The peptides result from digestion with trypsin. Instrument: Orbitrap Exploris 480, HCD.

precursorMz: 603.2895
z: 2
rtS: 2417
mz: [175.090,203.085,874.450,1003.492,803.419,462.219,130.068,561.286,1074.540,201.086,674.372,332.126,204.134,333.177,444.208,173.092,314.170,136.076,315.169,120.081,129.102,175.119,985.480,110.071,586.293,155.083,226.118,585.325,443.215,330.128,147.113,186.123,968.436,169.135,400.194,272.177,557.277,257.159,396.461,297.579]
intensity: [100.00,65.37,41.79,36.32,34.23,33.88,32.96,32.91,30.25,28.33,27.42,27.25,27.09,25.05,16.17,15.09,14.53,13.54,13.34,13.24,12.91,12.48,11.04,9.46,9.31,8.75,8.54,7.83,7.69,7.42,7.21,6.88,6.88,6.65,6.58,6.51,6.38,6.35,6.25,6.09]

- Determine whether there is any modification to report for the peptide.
  Yes; deamidation on Q8.

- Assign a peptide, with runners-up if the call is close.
  1. MAEAELVQ(+0.98)EGK (0.99)

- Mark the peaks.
  m/z 129.102: y1-H2O
m/z 147.113: y1
m/z 173.092: internal-AE-CO
m/z 175.090: a2
m/z 186.123: y2-H2O
m/z 201.086: internal-AE
m/z 203.085: b2
m/z 204.134: y2
m/z 314.170: internal-AEL
m/z 315.169: y3-H2O
m/z 330.128: internal-EAE
m/z 332.126: b3
m/z 333.177: y3
m/z 443.215: internal-EAEL
m/z 444.208: y4-H2O
m/z 462.219: y4
m/z 561.286: y5
m/z 674.372: y6
m/z 803.419: y7
m/z 874.450: y8
m/z 985.480: y9-H2O
m/z 1003.492: y9
m/z 1074.540: y10